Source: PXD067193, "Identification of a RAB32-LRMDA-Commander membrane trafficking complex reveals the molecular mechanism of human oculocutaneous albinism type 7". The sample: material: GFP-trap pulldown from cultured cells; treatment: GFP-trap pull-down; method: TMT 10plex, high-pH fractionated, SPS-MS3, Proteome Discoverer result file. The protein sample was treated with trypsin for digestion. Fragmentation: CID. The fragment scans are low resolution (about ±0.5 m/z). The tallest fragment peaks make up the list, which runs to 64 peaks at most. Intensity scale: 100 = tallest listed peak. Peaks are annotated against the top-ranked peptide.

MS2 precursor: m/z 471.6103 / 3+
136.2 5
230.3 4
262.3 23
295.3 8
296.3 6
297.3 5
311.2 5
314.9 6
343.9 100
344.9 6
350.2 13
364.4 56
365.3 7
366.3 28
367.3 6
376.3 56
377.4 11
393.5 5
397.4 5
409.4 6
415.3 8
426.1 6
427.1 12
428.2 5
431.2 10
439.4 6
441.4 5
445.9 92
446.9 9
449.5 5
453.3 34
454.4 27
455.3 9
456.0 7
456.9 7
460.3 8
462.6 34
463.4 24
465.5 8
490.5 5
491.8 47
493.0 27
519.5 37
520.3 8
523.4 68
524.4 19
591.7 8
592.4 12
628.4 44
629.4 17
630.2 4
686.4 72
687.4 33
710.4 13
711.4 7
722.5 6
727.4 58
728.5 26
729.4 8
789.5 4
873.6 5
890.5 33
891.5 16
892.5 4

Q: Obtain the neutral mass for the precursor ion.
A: The m/z less the proton mass (1.00728), all multiplied by 3, is 1411.809 Da.

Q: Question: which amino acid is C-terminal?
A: Lysine, written K.

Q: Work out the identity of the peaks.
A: 343.9 [y3^2+], 445.9 [b8^2+], 686.4 [y3], 523.4 [y2], 727.4 [b7], 364.4 [b7^2+], 376.3 [y1], 628.4 [b6], 519.5 [b9^2+], 890.5 [b8], 687.4 [y3 iso1], 728.5 [b7 iso1], 262.3 [y2^2+], 524.4 [y2 iso1], 629.4 [b6 iso1], 891.5 [b8 iso1], 710.4 [b7-17], 377.4 [y1 iso1], 415.3 [a4], 591.7 [y8^2+], 711.4 [b7-17 iso1], 314.9 [b6^2+], 136.2 [Imm-Y]

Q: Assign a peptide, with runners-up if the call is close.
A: MVLVNAVYFK[+229.1629], probability 99%

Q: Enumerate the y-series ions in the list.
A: y1, y2, y3 and y8.

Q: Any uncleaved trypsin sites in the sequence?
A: Count: 0.

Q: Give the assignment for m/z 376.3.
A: m/z: 376.3 | Ion: y1 | Description: the last residue (K), charge 1+

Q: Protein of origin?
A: Serpin B7 (SERPINB7, O75635), residues 169 to 178; the same sequence is also encoded elsewhere (other genes: 1).